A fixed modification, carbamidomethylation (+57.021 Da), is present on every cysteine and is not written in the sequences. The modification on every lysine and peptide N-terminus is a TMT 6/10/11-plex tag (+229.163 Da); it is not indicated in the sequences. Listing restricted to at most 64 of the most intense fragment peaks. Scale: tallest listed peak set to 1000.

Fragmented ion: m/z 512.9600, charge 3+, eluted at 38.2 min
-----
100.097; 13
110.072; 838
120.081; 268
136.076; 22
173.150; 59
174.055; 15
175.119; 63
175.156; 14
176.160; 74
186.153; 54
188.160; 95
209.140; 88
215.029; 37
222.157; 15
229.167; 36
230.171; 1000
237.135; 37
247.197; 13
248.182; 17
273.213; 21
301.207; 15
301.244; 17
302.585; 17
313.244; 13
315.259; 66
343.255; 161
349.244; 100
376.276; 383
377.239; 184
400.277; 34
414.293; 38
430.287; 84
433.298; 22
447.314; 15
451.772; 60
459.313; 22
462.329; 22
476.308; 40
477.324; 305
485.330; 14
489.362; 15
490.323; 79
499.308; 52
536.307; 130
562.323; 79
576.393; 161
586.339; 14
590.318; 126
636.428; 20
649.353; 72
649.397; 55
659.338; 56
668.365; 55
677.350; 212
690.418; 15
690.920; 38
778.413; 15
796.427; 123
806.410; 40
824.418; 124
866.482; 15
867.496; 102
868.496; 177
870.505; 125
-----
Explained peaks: 376.276 [y1 +K], 477.324 [y2 +T], 576.393 [y3 +V], 343.255 [b1 +I], 430.287 [b2 +S], 590.318 [b3 +C], 677.350 [b4 +S], 824.418 [b5 +F], 459.313 [y2-H2O], 659.338 [b4-H2O], 806.410 [b5-H2O], 315.259 [a1], 562.323 [a3], 649.353 [a4], 796.427 [a5], 209.140 [internal HV-CO], 237.135 [internal HV], 110.072 [immonium H], 120.081 [immonium F], 230.171 [whole tag]
Peptide: ISCSFHVTK - firm, 99%
PTMs: only the fixed ones
Monoisotopic mass: 1535.8536 Da
Intensity explained: 67%
Cleavages seen: 8 of 8
Protein match: Oxidoreductase NAD-binding domain-containing protein 1 (Oxnad1, Q8VE38)
Location: 238-246
Organism: Mus musculus
Residues the ladder does not order: none

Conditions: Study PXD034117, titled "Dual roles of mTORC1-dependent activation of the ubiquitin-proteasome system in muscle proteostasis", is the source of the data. The origin of the sample is Mus musculus. Recorded for this sample: material: skeletal muscle. Peptides were produced with trypsin as the protease. The mass spectrometer was Q Exactive HF.